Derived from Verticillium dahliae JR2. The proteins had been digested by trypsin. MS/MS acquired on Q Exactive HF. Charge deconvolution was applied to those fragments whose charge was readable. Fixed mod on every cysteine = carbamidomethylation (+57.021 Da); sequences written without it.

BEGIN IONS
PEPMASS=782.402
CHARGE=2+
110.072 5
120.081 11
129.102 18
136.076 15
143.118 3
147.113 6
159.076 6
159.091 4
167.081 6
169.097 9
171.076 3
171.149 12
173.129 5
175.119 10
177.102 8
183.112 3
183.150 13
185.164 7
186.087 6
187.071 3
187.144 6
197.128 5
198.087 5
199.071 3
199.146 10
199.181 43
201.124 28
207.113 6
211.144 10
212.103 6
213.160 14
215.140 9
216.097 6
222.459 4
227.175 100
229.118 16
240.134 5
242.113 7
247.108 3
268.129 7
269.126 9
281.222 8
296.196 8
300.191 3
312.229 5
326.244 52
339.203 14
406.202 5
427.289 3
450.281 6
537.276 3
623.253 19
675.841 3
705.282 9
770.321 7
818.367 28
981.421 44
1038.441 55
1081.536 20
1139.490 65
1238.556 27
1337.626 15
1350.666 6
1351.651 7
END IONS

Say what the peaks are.
175.119 y1, 406.202 y4, 623.253 y6, 770.321 y7, 981.421 y9, 1038.441 y10, 1139.490 y11, 1238.556 y12, 1337.626 y13, 227.175 b2, 326.244 b3, 199.181 a2, 159.076 internal TG, 173.129 internal VT-28, 183.112 internal VT-18, 185.164 internal LV-28, 201.124 internal VT, 212.103 internal PN, 213.160 internal LV, 269.126 internal GPN, 300.191 internal VVT, 312.229 internal LVV, 120.081 F immonium

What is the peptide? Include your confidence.
ILVVTGPNFGCGSSR
Chance of being right: 99%
Alternative assignments: -